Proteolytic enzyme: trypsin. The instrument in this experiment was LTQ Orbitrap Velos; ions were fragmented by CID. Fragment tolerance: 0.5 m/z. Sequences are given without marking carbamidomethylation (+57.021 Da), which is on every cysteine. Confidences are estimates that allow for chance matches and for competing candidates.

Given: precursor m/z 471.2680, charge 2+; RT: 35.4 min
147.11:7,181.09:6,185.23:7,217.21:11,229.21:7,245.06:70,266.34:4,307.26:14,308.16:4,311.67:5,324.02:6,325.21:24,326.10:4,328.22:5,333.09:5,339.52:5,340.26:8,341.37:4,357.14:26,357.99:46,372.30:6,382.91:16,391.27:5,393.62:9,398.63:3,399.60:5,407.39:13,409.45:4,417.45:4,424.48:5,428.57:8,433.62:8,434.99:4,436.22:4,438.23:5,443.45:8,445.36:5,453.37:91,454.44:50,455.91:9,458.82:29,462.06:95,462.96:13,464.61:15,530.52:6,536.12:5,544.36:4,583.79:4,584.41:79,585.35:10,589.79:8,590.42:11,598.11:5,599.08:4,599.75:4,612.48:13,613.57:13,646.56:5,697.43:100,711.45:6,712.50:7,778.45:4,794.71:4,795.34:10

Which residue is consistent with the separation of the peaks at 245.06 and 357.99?
Peak-to-peak difference 112.93; matches leucine or isoleucine (L/I), residue mass 113.08.

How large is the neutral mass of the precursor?
(m/z − 1.00728) × 2 = 940.521 Da.

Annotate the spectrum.
147.11 y1; 217.21 a2; 245.06 b2; 340.26 b3-H2O or y3-NH3; 357.14 y3; 357.99 b3; 462.06 p-H2O++; 584.41 y5; 697.43 y6; 778.45 b7-NH3; 795.34 b7

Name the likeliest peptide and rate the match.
{"DELLNPIK": 0.85}

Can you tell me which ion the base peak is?
The ion observed at m/z 697.43 is y6. It represents the last 6 residues (LLNPIK), charge 1+.

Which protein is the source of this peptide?
Inorganic pyrophosphatase (BN1708_008615, A0A0G4N6I0), residues 257 to 264; the same sequence is also encoded elsewhere (other genes: 5).

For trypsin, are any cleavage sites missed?
None present.